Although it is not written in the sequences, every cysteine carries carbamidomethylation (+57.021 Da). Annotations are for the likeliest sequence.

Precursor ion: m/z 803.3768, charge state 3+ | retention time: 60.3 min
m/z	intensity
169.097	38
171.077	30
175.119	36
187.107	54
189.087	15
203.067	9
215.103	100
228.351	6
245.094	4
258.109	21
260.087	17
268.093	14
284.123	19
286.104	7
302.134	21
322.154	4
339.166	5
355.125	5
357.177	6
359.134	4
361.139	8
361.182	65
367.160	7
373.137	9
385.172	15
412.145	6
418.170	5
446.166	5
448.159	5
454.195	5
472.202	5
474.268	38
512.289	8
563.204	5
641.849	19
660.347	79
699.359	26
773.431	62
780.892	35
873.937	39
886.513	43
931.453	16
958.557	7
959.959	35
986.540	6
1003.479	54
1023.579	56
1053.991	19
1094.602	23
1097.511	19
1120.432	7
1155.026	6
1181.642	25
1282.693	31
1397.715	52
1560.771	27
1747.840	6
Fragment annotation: y1 175.119, y3 361.182, y4 474.268, y5 660.347, y6 773.431, y7 886.513, y8 1023.579, y8^2 512.289, y9 1094.602, y10 1181.642, y11 1282.693, y11^2 641.849, y12 1397.715, y12^2 699.359, y13 1560.771, y13^2 780.892, y14^2 873.937, y15^2 931.453, y16^2 959.959, y17^2 1003.479, y18^2 1053.991, y19^2 1097.511, y20^2 1155.026, b2 215.103, b3 302.134, b3-H2O 284.123, b4-H2O 385.172, b5-H2O 472.202, a2 187.107, internal ST-H2O 171.077, internal ST 189.087, internal DS 203.067, internal SGD 260.087, internal GDW 359.134, internal SGDW 446.166
Suggested sequence: VDSTSGDWYDTSAHLLWIGER, 99%
Molecular formula: C107H154N28O36; Calculated mass: 2407.1081 Da; Precursor error: +0.2 ppm; Intensity explained: 86%; Cleavages seen: 19 of 20; Protein: Phospho-2-dehydro-3-deoxyheptonate aldolase (CCNA_02385, A0A0H3CBY3); Protein positions: 250-270; Precursor neutral mass: 2407.109 Da; Order not fixed by the main ion series: G19-E20

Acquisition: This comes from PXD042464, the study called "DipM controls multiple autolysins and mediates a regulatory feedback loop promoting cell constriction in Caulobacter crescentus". Sample source (organism): Caulobacter vibrioides. The sample: strain: NA1000 derivative; material: cells; extract: anti-FLAG co-immunoprecipitation after formaldehyde crosslinking. Digestion enzyme: trypsin. Data were collected with HCD fragmentation on Q Exactive Plus.